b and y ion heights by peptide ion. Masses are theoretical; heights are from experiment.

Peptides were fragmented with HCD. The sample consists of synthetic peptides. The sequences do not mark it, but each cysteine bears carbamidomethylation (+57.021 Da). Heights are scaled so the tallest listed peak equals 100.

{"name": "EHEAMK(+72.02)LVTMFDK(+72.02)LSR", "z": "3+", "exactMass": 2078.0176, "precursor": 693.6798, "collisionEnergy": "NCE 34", "mass_to_charge": [1069.5347, 837.4465, 798.3451, 175.1190, 968.4870, 911.4291, 690.3781, 575.3511, 598.2289, 467.1885, 1168.6030, 399.6762, 267.1088, 396.1514, 262.1510, 1010.4976, 375.2350, 456.2182, 1281.6871, 1111.5452], "int": [100, 81, 71, 62, 53, 43, 43, 40, 24, 18, 16, 14, 14, 11, 11, 11, 9, 7, 6, 5], "ion": ["y8", "y6", "b6", "y1", "y7", "b7", "y5", "y4", "b5", "b4", "y9", "b6++", "b2", "b3", "y2", "b8", "y3", "b7++", "y10", "b9"]}

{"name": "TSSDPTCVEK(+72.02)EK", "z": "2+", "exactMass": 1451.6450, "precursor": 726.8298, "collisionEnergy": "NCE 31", "mass_to_charge": [189.0870, 704.3825, 605.3141, 391.1460, 476.2715, 147.1128, 276.1554, 432.7102, 276.1190, 965.4608, 632.7899, 653.7770, 864.4131, 1062.5135], "int": [100, 37, 37, 32, 26, 21, 10, 9, 5, 2, 2, 1, 1, 1], "ion": ["b2", "y5", "y4", "b4", "y3", "y1", "y2", "y6++", "b3", "y7", "y10++", "b11++", "y6", "y8"]}

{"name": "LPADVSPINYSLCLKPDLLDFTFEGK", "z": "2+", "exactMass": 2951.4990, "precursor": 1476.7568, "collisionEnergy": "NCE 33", "mass_to_charge": [1281.6361, 397.2082, 728.3614, 583.3086, 581.2930, 211.1441, 480.2453, 843.3883, 1185.6061, 1882.9619, 793.4454, 496.2766, 1682.8458, 1409.7311, 333.1768, 1157.5837, 147.1128], "int": [100, 68, 49, 40, 33, 33, 33, 29, 28, 24, 22, 22, 21, 20, 19, 19, 18], "ion": ["y11", "b4", "y6", "b6", "y5", "b2", "y4", "y7", "y20++", "y16", "b8", "b5", "y14", "y12", "y3", "b11", "y1"]}

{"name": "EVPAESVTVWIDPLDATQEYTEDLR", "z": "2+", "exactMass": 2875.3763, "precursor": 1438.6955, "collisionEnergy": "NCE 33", "mass_to_charge": [1550.7333, 288.2030, 1225.5696, 1665.7603, 1964.9236, 175.1190, 397.2082, 1778.8444, 1154.5323, 796.3835, 613.2828, 925.4261, 633.3203, 1340.5964, 813.3989, 912.4673, 403.2299], "int": [100, 55, 33, 30, 19, 12, 12, 11, 10, 10, 8, 8, 7, 7, 7, 7, 6], "ion": ["y13", "y2", "y10", "y14", "y16", "y1", "b4", "y15", "y9", "y6", "b6", "y7", "y5", "y11", "b8", "b9", "y3"]}

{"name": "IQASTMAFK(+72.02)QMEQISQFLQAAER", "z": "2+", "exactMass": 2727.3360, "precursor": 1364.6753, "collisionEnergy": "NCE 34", "mass_to_charge": [1049.5375, 1050.5288, 242.1499, 175.1190, 1550.7632, 1419.7227, 834.4468, 574.2944, 1678.8218, 1679.8131, 446.2358, 687.3784, 1290.6801, 1162.6215, 375.1987, 313.1870, 962.5054, 1878.9379, 304.1616, 632.3073], "int": [100, 83, 72, 64, 53, 51, 42, 41, 38, 37, 37, 36, 35, 34, 30, 28, 24, 23, 18, 15], "ion": ["y9", "b9", "b2", "y1", "y13", "y12", "y7", "y5", "y14", "b14", "y4", "y6", "y11", "y10", "y3", "b3", "y8", "y15", "y2", "b6"]}